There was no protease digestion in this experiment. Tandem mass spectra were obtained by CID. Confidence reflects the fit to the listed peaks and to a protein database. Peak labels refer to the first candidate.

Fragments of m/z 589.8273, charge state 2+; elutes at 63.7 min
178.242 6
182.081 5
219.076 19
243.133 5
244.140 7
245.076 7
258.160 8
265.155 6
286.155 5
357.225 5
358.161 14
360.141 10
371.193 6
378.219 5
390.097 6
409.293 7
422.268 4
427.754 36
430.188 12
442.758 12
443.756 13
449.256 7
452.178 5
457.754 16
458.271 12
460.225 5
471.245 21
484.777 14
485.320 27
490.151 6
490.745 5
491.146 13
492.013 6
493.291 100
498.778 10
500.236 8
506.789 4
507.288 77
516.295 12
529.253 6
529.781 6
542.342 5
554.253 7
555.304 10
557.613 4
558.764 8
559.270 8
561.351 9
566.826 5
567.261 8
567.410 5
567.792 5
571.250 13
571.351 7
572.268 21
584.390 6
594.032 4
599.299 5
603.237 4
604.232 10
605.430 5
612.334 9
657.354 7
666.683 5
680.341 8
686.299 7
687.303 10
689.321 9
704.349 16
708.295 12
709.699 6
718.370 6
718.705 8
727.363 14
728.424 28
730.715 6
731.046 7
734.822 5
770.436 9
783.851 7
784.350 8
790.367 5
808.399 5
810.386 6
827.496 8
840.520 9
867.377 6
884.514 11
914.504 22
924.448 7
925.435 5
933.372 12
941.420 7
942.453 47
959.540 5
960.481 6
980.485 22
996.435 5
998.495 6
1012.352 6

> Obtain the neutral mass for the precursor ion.
1177.640 Da; that is (m/z − 1.00728) times 2.

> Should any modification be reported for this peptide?
Negative.

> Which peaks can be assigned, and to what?
507.288 b(8)²⁺, 728.424 b(6), 485.320 b(4), 914.504 b(7), 457.754 b(7)²⁺, 498.778 b(8)-NH3²⁺, 244.140 b(2), 265.155 y(2), 542.342 b(5), 357.225 b(3)

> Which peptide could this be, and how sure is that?
SRIKGWWVF, 99%
Probably co-isolated: EELQLHFTY (2+, m/z 590.29): 182.081 y(1), 500.236 b(4), 567.261 y(4), 680.341 y(5), 808.399 y(6), 998.495 b(8)